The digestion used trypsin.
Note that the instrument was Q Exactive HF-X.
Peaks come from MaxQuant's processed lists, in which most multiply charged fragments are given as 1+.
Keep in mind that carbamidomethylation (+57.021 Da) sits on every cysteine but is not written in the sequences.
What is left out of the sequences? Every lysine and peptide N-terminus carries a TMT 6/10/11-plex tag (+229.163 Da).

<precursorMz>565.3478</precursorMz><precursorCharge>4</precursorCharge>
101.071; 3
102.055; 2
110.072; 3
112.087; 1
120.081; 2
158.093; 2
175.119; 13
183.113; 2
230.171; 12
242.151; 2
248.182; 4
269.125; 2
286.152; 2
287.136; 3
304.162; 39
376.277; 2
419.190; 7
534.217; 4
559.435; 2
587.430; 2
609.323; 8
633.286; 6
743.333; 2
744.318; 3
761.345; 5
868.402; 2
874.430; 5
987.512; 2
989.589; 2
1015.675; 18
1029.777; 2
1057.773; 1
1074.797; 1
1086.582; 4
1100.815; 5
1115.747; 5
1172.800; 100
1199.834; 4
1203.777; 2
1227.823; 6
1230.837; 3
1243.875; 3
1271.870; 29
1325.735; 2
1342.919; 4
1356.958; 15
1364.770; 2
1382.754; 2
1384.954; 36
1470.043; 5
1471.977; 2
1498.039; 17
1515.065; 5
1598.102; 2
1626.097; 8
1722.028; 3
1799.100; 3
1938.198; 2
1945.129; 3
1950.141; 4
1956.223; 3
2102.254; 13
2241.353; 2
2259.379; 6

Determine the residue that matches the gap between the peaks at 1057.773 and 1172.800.
A residue mass of 115.027, that of aspartate (D), matches the observed gap of 115.027.

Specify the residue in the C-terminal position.
It is arginine (R).

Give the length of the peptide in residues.
Number of residues: 13.

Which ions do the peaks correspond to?
y1 +R: 175.119
y2 +E: 304.162
y3 +D: 419.190
y4 +D: 534.217
y5 +V: 633.286
y6 +Q: 761.345
y7 +L: 874.430
y8 +L: 987.512
y9 +V: 1086.582
b1 +K: 587.430
b3 +LK: 1057.773
b4 +D: 1172.800
b5 +V: 1271.870
b6 +L: 1384.954
b7 +L: 1498.039
b8 +Q: 1626.097
y1-17: 158.093
y2-18: 286.152
y2-17: 287.136
y6-18: 743.333
y6-17: 744.318
b11-17: 1938.198
a1: 559.435
a3: 1029.777
a5: 1243.875
a6: 1356.958
a7: 1470.043
a8: 1598.102
internal LQ: 242.151
imm. Q: 101.071
imm. E: 102.055
imm. R-17: 112.087
intact tag: 230.171

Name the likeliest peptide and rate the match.
1) KLKDVLLQVDDER [0.99]